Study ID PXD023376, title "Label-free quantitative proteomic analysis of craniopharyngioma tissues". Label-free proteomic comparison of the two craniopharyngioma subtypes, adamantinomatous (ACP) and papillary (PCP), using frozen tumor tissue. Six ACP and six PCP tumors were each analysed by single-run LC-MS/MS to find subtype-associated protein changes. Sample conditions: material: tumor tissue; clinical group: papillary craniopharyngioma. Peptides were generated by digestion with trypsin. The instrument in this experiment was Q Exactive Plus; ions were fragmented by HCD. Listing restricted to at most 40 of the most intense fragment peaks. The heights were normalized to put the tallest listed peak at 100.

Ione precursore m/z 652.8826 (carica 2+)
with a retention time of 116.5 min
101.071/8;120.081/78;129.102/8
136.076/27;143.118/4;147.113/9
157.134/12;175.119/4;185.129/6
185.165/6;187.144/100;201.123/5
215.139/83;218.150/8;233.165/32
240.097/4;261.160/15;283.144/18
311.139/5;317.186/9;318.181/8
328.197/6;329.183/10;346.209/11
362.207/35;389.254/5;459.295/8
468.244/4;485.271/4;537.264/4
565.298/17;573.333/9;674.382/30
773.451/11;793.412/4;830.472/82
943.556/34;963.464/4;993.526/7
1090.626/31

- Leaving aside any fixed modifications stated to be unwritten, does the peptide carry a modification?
  No reportable modification.

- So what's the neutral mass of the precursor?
  With 1.00728 as the proton mass, (m/z − 1.00728) × 2 = 1303.751 Da.

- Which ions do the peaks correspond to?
  147.113: y1 +K
218.150: y2 +A
346.209: y3 +Q
459.295: y4 +L
573.333: y5 +N
674.382: y6 +T
773.451: y7 +V
830.472: y8 +G
943.556: y9 +L
1090.626: y10 +F
215.139: b2 +TL
362.207: b3 +F
129.102: y1-H2O
201.123: y2-NH3
328.197: y3-H2O
329.183: y3-NH3
187.144: a2
233.165: int LF-CO
261.160: int LF
318.181: int FLG
101.071: Imm-Q
120.081: Imm-F

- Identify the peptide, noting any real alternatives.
  TLFLGVTNLQAK 99%

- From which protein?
  Collagen alpha-1(XIV) chain (COL14A1, Q05707), residues 917 to 928.

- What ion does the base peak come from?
  The ion at m/z 187.144 is a2, corresponding to the first 2 residues (TL), charge 1+, minus CO.